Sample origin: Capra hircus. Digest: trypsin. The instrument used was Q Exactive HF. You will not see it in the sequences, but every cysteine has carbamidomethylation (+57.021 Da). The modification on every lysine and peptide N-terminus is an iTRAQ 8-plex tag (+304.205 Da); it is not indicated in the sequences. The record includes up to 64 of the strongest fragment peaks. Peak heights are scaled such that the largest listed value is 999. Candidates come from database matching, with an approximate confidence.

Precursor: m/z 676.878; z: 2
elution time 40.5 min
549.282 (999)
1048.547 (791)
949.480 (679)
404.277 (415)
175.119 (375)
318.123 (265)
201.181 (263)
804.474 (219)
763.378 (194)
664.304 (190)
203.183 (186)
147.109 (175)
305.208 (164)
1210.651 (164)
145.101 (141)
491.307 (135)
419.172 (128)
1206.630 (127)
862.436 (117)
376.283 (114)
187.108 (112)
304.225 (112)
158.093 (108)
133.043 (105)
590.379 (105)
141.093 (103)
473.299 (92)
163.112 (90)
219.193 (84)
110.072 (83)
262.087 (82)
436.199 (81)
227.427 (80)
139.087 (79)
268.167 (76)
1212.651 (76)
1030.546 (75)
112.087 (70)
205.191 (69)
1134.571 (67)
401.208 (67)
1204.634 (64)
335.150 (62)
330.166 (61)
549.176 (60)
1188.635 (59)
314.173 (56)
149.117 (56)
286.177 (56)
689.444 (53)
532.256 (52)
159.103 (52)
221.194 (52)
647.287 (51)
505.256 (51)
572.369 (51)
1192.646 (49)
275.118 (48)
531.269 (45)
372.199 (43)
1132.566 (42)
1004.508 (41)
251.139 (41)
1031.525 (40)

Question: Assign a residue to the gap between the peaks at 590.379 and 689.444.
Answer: The observed gap, 99.065, agrees with the residue mass of valine (V), 99.068.

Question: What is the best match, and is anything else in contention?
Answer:
1) VSVVDLTCR (0.99)

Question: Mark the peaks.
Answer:
549.282	y4
949.480	y8
404.277	b1
175.119	y1
318.123	y2-NH3
804.474	b5
763.378	y6
664.304	y5
491.307	b2
419.172	y3-NH3
862.436	y7
376.283	a1
187.108	internal SV
158.093	y1-NH3
133.043	imm C(cam)
590.379	b3
473.299	b2-H2O
262.087	internal TC
436.199	y3
268.167	internal SVV-H2O
112.087	imm R-NH3
335.150	y2
330.166	internal DLT
286.177	internal SVV
689.444	b4
532.256	y4-NH3
647.287	y5-NH3
572.369	b3-H2O
531.269	y4-H2O

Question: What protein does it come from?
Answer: Glyceraldehyde-3-phosphate dehydrogenase, testis-specific (A0A8C2R0Q2), residues 307 to 315 (other genes whose proteins hold it: 8).

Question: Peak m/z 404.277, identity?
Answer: mz=404.277; ion=b1; description=the first residue (V), charge 1+